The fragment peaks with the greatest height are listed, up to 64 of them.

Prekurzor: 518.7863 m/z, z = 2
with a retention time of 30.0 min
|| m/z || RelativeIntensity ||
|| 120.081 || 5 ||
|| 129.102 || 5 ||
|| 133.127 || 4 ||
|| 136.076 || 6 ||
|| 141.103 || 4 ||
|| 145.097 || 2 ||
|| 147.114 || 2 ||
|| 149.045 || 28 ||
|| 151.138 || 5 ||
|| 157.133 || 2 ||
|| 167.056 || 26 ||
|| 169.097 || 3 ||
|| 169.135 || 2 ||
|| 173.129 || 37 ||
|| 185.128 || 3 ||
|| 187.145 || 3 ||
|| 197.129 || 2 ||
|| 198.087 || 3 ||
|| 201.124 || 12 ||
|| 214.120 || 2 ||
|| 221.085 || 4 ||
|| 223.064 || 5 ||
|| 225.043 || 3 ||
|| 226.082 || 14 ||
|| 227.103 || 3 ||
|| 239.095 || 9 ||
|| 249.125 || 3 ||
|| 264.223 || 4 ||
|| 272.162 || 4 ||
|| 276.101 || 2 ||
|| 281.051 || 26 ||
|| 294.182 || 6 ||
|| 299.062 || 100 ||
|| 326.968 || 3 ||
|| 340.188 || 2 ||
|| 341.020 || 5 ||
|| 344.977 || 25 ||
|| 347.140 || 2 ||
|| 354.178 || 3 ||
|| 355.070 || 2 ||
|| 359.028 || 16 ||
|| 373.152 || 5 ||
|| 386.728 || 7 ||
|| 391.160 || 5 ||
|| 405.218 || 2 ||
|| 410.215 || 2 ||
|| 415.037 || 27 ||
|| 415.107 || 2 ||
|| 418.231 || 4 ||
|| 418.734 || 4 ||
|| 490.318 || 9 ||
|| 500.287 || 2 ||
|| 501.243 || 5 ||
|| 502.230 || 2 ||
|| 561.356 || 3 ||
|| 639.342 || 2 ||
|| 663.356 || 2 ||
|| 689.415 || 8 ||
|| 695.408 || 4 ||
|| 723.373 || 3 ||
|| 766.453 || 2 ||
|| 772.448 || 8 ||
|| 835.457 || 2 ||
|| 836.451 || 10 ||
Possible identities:
1. TVM[Oxidation]GAAPELK[Label:2H(4)]	medium, 75%
Measured neutral mass: 1035.558 Da
Fragment annotation:
y1-18: 133.127
y1: 151.138
a2: 173.129
b2: 201.124
y2: 264.223
y8-64^2+: 386.728
y8-17^2+: 410.215
y8^2+: 418.734
y4: 490.318
y5: 561.356
y7: 689.415
y8-64: 772.448
y8: 836.451

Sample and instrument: Source organism: Homo sapiens. Conditions of this sample: strain: HAP1; material: cells; dose: 5 µM; time: 4 hours; extract: diGly (ubiquitin remnant) peptide enrichment. The digest was prepared with trypsin. Spectra were acquired by HCD fragmentation; the instrument was Q Exactive Plus.